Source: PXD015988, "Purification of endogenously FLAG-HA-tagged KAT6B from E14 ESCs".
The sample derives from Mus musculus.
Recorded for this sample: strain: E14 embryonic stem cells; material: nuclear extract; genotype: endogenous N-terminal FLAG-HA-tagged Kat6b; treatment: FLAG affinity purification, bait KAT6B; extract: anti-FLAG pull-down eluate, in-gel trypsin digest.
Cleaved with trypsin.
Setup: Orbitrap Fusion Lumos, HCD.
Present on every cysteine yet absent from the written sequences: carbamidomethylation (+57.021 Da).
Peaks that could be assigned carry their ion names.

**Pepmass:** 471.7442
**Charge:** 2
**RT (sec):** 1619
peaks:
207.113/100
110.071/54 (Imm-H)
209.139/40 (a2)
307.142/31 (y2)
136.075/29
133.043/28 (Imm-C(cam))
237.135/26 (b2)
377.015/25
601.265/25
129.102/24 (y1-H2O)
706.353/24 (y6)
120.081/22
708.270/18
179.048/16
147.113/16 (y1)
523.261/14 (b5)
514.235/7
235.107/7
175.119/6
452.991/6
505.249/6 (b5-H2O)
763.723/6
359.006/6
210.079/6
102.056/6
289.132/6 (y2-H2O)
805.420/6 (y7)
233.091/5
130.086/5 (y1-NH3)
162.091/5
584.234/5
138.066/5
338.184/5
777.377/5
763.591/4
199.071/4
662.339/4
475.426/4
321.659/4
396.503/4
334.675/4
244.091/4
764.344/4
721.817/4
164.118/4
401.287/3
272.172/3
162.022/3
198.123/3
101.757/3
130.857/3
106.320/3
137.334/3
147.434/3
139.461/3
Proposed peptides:
1. HVANTICK [99%]
Modifications: only the fixed ones
Calculated monoisotopic mass: 941.4753 Da
From protein: Protein ECT2 (Ect2, Q07139)
Order not shown by the fragments: A3-T5